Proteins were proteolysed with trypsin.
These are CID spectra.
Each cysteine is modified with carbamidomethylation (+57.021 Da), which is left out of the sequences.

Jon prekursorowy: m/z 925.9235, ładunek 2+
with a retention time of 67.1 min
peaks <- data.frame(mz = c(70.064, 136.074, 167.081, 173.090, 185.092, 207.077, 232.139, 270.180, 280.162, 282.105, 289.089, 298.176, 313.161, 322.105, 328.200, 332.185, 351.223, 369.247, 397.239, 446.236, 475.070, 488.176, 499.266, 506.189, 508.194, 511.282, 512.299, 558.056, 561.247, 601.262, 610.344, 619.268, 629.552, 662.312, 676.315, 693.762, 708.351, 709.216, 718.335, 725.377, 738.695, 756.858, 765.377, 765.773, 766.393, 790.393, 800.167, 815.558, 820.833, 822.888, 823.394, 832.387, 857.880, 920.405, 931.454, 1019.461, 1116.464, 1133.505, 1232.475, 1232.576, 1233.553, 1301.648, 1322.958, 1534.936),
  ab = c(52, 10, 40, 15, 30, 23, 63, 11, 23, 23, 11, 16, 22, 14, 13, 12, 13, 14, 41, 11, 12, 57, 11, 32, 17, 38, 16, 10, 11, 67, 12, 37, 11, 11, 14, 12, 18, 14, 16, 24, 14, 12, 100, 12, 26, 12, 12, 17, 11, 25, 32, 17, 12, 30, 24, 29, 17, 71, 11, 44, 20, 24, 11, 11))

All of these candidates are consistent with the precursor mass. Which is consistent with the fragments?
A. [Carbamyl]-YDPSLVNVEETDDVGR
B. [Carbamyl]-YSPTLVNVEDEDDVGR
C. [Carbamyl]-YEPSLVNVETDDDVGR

Answer: A

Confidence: 90%
Peak identities: 70.064 = imm. P; 136.074 = imm. Y; 167.081 = internal-PS-H2O; 185.092 = internal-PS; 207.077 = b1; 232.139 = y2; 298.176 = internal-PSL; 322.105 = b2; 446.236 = y4; 488.176 = b4-H2O; 506.189 = b4; 601.262 = b5-H2O; 619.268 = b5; 662.312 = y6; 718.335 = b6; 756.858 = y14-NH3++; 765.377 = y14++; 822.888 = y15++; 823.394 = y15++ M+1; 832.387 = b7; 920.405 = y8; 931.454 = b8; 1019.461 = y9; 1116.464 = y10-NH3; 1133.505 = y10; 1232.576 = y11